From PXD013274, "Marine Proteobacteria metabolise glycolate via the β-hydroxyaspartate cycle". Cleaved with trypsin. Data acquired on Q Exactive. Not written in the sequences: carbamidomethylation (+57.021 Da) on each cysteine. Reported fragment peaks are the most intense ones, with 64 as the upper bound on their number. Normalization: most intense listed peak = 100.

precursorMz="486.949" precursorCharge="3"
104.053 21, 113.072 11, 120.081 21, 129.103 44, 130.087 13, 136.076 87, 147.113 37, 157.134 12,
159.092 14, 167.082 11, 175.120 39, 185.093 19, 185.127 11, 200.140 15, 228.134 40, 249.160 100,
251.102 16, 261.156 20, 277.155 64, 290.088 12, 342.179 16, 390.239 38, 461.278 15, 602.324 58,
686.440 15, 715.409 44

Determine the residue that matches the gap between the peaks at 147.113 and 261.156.
Spacing 114.043 -> asparagine (N), residue mass 114.043.

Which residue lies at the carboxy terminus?
It is lysine (K).

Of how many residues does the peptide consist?
13 amino acid residues.

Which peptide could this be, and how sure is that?
YILAPSVLNNLNK
Confidence: secure
Alternative assignments: -

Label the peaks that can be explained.
y1 +K (147.113), y2 +N (261.156), y5 +NNL (602.324), y6 +L (715.409), b2 +YI (277.155), b3 +L (390.239), b4 +A (461.278), y1-H2O (129.103), y1-NH3 (130.087), a2 (249.160), internal LA-CO (157.134), internal PS-H2O (167.082), internal PS (185.093), internal LA (185.127), internal LN-CO (200.140), internal LN (228.134), internal LNN (342.179), Imm-Y (136.076)

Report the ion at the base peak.
You are looking at a2 at m/z 249.160, which corresponds to the first 2 residues (YI), charge 1+, minus CO.

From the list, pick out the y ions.
y1, y2, y5 and y6.